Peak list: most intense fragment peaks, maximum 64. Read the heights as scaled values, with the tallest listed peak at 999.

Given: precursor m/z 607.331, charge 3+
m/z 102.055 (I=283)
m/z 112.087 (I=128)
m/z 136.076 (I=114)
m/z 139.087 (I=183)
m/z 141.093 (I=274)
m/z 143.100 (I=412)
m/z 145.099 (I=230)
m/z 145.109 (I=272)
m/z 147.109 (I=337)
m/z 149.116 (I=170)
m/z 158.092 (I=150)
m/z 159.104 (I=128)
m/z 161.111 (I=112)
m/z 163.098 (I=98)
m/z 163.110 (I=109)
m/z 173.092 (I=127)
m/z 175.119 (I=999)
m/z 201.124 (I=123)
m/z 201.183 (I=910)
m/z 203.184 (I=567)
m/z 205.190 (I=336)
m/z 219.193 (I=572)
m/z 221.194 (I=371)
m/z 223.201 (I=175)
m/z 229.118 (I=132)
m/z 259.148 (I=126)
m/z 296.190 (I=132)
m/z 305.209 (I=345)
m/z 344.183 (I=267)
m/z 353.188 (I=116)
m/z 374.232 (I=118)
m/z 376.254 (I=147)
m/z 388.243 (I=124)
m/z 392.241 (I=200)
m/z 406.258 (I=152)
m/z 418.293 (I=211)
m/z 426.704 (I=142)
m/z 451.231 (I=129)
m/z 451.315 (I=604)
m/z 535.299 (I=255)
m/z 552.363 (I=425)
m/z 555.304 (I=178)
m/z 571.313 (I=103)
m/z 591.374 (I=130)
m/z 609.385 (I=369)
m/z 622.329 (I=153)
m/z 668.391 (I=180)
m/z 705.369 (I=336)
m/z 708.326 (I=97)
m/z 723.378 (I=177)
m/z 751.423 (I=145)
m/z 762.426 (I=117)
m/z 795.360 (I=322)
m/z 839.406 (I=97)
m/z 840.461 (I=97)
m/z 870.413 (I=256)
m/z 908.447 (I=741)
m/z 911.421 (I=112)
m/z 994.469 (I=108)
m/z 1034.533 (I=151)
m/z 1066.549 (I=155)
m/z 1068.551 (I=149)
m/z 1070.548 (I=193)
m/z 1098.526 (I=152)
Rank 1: [iTRAQ8plex]-TESTM[Oxidation]LDLGTK[iTRAQ8plex]
Confidence in the match: 0.99
Molecular formula: C63[13C]14H134N18[15N]2O27S
Matched intensity: 25%
Bonds covered: 9 of 10
Protein: Thioredoxin domain-containing protein (MAE_59730, B0JJ87)
Residues: 4-14
Taxon: Microcystis aeruginosa
Precursor neutral mass: 1818.971 Da
Order not shown by the fragments: L6-D7
Assignments: y1 +K[iTRAQ8plex] 451.315, y2 +T 552.363, y3 +G 609.385, b1 +[iTRAQ8plex]-T 406.258, b2 +E 535.299, b3 +S 622.329, b4 +T 723.378, b5 +M[Oxidation] 870.413, b7 +LD 1098.526, y3-18 591.374, y3-18^2 296.190, b4-18 705.369, immonium E 102.055, whole tag 305.209

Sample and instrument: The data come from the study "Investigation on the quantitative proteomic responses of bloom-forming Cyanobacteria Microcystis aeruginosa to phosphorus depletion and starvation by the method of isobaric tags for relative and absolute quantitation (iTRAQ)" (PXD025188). The origin of the sample is Microcystis aeruginosa. Experimental condition: strain: FACHB-905; material: cells; medium: BG-11 with varied phosphorus; time: 7 days; mixed conditions: phosphorus 5.4 mg/L (2 replicates), 0.054 mg/L (3 replicates), 0 mg/L (3 replicates); fraction: SCX fraction 6. The digestion used trypsin. The spectra come from Q Exactive HF, and fragmentation was by HCD.